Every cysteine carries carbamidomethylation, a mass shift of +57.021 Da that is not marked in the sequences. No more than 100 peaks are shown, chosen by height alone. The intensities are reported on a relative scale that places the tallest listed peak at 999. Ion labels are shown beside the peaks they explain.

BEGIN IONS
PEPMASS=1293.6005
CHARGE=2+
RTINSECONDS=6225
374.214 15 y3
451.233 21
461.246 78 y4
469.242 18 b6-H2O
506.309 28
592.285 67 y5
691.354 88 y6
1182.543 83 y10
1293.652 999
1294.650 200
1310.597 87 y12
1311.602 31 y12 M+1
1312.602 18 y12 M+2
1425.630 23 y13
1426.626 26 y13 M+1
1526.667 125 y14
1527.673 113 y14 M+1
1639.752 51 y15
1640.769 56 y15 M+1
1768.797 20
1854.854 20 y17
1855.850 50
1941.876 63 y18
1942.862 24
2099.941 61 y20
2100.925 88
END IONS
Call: GGTVTAGTSSQITDGASCMIVMSAQR [very likely, 90%]
Modified residues: only the fixed ones
Calculated monoisotopic mass: 2585.1884 Da
Mass error: -0.7 ppm
Protein match: 3-ketoacyl-CoA thiolase (fadA, Q9HZJ3)
Measured neutral mass: 2585.186 Da

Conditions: The sample was sourced from Pseudomonas aeruginosa PAO1. Experimental condition: strain: PAO1; material: cell lysate; medium: iron-starvation medium. Digestion: trypsin. Tandem mass spectra were obtained on Q Exactive.